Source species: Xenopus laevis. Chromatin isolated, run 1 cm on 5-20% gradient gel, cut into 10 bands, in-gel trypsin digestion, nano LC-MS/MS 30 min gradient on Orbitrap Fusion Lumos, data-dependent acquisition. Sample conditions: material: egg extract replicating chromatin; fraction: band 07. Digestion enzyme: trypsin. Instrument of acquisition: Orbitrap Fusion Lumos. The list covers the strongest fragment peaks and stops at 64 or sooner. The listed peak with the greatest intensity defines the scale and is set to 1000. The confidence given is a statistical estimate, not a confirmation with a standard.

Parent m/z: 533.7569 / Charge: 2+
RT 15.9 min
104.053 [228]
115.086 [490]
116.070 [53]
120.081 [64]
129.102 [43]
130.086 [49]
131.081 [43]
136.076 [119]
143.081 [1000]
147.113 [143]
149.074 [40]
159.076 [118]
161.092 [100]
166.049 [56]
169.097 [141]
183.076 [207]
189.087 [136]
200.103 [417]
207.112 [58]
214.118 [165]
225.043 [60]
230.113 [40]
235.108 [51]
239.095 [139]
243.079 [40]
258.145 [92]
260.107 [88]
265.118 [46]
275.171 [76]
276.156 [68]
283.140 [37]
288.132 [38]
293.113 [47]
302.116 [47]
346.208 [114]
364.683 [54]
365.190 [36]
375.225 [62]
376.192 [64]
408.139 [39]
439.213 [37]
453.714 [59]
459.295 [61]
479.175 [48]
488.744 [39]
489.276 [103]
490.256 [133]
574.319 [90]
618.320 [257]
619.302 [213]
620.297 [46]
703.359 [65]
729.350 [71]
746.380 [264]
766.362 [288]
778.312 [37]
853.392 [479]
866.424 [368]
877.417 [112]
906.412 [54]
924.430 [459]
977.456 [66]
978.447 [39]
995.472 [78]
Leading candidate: AAASFEDVEK 99%
PTMs: none
Monoisotopic mass: 1065.4979 Da
Explained intensity: 53%
Bond coverage: 9 of 9
Order not shown by the fragments: none
Assigned peaks:
115.086  a2
120.081  imm(F)
129.102  y1-H2O
130.086  y1-NH3
131.081  internal-AS-CO
143.081  b2
147.113  y1
159.076  internal-AS
207.112  internal-SF-CO
214.118  b3
230.113  internal-AAS
235.108  internal-SF
258.145  y2-H2O
276.156  y2
283.140  b4-H2O
375.225  y3
453.714  y8-H2O 2+
479.175  internal-SFED
490.256  y4
619.302  y5
766.362  y6
853.392  y7
906.412  y8-H2O
924.430  y8
977.456  y9-H2O
978.447  y9-NH3
995.472  y9